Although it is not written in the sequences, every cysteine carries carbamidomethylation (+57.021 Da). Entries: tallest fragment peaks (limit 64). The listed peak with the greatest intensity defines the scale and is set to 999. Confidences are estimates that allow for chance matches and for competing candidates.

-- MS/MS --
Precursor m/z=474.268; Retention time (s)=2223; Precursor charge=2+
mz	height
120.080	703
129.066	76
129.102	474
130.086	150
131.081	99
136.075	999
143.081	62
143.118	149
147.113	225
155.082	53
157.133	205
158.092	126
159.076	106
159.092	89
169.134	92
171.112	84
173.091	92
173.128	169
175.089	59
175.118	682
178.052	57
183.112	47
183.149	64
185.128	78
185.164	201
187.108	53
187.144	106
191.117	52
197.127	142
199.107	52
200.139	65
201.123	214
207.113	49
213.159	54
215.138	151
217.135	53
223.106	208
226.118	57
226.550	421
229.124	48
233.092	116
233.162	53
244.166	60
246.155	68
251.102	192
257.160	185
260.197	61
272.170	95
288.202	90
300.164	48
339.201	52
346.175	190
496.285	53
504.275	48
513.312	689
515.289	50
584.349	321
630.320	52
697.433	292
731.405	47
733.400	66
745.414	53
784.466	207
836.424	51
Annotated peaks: 175.118: y1 +R, 246.155: y2 +A, 513.312: y5 +PVA, 257.160: y5²⁺, 584.349: y6 +A, 697.433: y7 +L, 784.466: y8 +S, 251.102: b2 +YS, 158.092: y1-NH3, 300.164: y3-NH3, 496.285: y5-NH3, 233.092: b2-H2O, 346.175: b3-H2O, 223.106: a2, 143.081: int. AA, 143.118: int. VA-CO, 157.133: int. LA-CO, 169.134: int. PV-CO, 171.112: int. VA, 173.128: int. SL-CO, 183.112: int. SL-H2O, 185.128: int. LA, 197.127: int. PV, 201.123: int. SL, 339.201: int. APVA, 136.075: imm. Y
Suggested sequence: YSLAPVAAR
Estimated probability: 0.99
PTMs: none | Chemical formula: C43H70N12O12 | Theoretical neutral mass: 946.5236 Da | Bond coverage: 6 of 8 | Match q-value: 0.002 | Cleavage: one end was not made by the enzyme | Residues whose order the peaks leave open: P5-A7

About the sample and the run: Conditions of this sample: material: tomb wall material. The sample was digested using trypsin. Note that the instrument was Orbitrap Exploris 480.